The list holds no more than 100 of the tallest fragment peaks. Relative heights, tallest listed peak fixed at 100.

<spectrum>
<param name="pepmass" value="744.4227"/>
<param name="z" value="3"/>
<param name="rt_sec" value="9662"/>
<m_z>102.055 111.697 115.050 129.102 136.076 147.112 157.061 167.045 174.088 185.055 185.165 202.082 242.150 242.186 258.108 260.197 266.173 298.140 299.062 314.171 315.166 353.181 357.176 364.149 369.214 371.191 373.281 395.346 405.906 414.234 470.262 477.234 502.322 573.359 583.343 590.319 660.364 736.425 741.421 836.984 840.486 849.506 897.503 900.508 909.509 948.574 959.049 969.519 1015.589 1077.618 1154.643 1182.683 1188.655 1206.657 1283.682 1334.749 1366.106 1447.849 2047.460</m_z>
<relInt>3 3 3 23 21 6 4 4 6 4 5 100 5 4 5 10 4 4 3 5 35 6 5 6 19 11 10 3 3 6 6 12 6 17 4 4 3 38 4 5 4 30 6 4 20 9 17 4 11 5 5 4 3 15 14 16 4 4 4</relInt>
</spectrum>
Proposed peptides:
1. SNLIEQLVKEEIIYADLLK (0.99)
Modifications: none | Elemental formula: C102H171N23O32 | Monoisotopic mass: 2230.2461 Da | Observed mass: 2230.246 Da | Stretches of unproven order: S1-N2, I4-V8, I12-D16
Fragment matches: 147.112 (y1), 260.197 (y2), 373.281 (y3), 948.574 (y8), 1077.618 (y9), 1206.657 (y10), 1334.749 (y11), 959.049 (y16++), 1015.589 (y17++), 202.082 (b2), 315.166 (b3), 897.503 (b8), 1154.643 (b10), 1283.682 (b11), 129.102 (y1-H2O), 242.186 (y2-H2O), 1188.655 (y10-H2O), 185.055 (b2-NH3), 298.140 (b3-NH3), 174.088 (a2), 242.150 (internal QL), 258.108 (internal EQ), 353.181 (internal IEQ-H2O), 371.191 (internal IEQ), 470.262 (internal NLIE), 102.055 (Imm-E), 136.076 (Imm-Y)

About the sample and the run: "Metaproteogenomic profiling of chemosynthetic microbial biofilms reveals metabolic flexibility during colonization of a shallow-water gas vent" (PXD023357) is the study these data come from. Sample details: organism: microbial mat metagenome (Epsilon- and Gammaproteobacteria); material: filamentous microbial biofilm; setting: shallow-water marine gas vent, about 3 m depth; extract: total protein, Laemmli buffer and urea, in-gel trypsin digest; method: label-free nanoLC-MS/MS, C18, Q Exactive HF, data-dependent acquisition. Digest: trypsin.